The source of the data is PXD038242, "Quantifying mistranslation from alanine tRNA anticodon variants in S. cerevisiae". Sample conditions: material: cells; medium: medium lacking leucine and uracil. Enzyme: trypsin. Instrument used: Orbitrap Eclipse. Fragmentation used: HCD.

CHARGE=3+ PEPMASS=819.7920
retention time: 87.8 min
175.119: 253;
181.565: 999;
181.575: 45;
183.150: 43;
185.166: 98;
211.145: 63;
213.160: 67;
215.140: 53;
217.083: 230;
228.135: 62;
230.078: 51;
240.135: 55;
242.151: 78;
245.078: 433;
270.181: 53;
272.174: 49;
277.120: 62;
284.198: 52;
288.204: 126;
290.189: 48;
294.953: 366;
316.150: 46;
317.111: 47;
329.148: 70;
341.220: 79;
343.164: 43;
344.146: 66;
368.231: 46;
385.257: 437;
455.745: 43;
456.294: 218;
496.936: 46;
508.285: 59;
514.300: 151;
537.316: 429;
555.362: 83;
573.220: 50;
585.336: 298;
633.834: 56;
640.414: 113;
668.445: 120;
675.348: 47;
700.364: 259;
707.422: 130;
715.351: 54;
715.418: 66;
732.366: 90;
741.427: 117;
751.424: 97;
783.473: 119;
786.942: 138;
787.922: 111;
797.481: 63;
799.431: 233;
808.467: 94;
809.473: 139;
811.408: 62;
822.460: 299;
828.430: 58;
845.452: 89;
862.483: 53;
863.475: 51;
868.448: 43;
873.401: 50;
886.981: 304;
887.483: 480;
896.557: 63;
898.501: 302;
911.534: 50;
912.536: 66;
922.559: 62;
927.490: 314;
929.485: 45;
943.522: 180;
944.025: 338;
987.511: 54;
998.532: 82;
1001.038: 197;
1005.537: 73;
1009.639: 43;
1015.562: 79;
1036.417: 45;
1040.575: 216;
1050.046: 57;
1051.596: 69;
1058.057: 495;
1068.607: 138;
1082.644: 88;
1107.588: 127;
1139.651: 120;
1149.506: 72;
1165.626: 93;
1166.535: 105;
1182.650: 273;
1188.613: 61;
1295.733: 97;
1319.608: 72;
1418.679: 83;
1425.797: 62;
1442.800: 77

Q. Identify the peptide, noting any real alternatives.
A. VLQNNYLK(+42.01)FLNK(+42.01)DDLK(+42.01)PIR
Est. probability: 90%

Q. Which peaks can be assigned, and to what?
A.
- y1, 175.119
- a2, 185.166
- b2, 213.160
- y2, 288.204
- b3, 341.220
- DDL internal, 344.146
- y3-NH3, 368.231
- y3, 385.257
- b8++, 508.285
- y4, 555.362
- y5, 668.445
- b6, 732.366
- y6, 783.473
- b7-NH3, 828.430
- b7, 845.452
- y7, 898.501
- b8-NH3, 998.532
- b8, 1015.562
- y8, 1068.607
- y9-NH3, 1165.626
- y9, 1182.650
- y10, 1295.733
- y11, 1442.800

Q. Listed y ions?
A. y1, y2, y3, y4, y5, y6, y7, y8, y9, y10 and y11.

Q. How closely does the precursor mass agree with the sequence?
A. The calculated value is m/z 819.7882, and the resulting error is +4.6 ppm.

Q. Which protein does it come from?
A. t-SNARE affecting a late Golgi compartment protein 2 (TLG2, Q08144), residues 178 to 196.